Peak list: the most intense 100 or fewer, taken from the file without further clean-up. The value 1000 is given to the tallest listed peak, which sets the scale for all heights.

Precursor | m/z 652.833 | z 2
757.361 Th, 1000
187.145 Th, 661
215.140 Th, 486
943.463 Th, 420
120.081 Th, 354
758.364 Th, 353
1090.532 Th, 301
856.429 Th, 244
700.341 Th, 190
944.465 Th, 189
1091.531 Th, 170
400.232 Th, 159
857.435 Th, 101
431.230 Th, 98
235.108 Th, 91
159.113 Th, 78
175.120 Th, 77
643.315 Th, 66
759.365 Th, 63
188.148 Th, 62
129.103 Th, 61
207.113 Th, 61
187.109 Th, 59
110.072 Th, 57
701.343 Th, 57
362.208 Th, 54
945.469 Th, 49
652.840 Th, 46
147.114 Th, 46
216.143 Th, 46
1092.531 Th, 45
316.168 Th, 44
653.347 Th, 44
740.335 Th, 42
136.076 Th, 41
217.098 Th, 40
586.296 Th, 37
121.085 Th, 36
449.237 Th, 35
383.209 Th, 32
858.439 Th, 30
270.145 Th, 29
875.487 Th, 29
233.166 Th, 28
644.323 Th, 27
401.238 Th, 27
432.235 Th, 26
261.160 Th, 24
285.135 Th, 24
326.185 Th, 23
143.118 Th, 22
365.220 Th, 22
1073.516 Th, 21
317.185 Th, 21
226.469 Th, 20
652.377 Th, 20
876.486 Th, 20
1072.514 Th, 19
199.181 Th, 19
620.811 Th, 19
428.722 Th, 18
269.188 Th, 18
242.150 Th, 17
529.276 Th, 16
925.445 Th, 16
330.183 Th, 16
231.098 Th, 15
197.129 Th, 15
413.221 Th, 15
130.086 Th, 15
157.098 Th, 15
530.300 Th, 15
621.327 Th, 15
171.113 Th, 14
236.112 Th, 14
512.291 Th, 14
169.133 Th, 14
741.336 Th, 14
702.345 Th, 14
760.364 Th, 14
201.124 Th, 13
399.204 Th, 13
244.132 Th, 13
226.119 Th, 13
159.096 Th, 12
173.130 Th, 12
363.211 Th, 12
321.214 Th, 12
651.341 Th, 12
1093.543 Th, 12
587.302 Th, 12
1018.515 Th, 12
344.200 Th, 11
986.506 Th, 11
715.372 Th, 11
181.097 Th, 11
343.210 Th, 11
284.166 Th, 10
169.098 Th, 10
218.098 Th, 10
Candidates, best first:
- TLFSVGGGGEGPAR 0.99
Mods: none | Matched intensity: 90% | Bond coverage: 11 of 13 | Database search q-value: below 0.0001 | Order not shown by the fragments: T1-L2, P12-A13
Marked peaks: 120.081 imm(F) | 121.085 imm(F) iso1 | 129.103 int(VG-CO) | 157.098 int(VG) | 159.113 int(SV-CO) | 169.098 int(PA) | 175.120 y1+ | 187.109 int(SV) | 187.145 a2+ | 188.148 a2+ iso1 | 197.129 b2-H2O+ | 207.113 int(FS-CO) | 215.140 b2+ | 216.143 b2+ iso1 | 217.098 int(FS-H2O) | 226.119 int(GPA) | 233.166 int(LF-CO) | 235.108 int(FS) | 236.112 int(FS) iso1 | 244.132 int(SVG) | 261.160 int(LF) | 326.185 y3-NH3+ | 343.210 y3+ | 344.200 b3-H2O+ | 362.208 b3+ | 363.211 b3+ iso1 | 383.209 y4-NH3+ | 400.232 y4+ | 401.238 y4+ iso1 | 428.722 y10++ | 431.230 b4-H2O+ | 432.235 b4-H2O+ iso1 | 449.237 b4+ | 529.276 y5+ | 530.300 b5-H2O+ | 586.296 y6+ | 587.302 y6+ iso1 | 643.315 y7+ | 644.323 y7+ iso1 | 652.840 prec++ | 653.347 prec++ iso1 | 700.341 y8+ | 701.343 y8+ iso1 | 702.345 y8+ iso2 | 740.335 y9-NH3+ | 741.336 y9-NH3+ iso1 | 757.361 y9+ | 758.364 y9+ iso1 | 759.365 y9+ iso2 | 760.364 y9+ iso3 | 856.429 y10+ | 857.435 y10+ iso1 | 858.439 y10+ iso2 | 925.445 y11-H2O+ | 943.463 y11+ | 944.465 y11+ iso1 | 945.469 y11+ iso2 | 1072.514 y12-H2O+ | 1073.516 y12-H2O+ iso1 | 1090.532 y12+ | 1091.531 y12+ iso1 | 1092.531 y12+ iso2 | 1093.543 y12+ iso3

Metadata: Proteolysis: trypsin. The fragments were produced by HCD.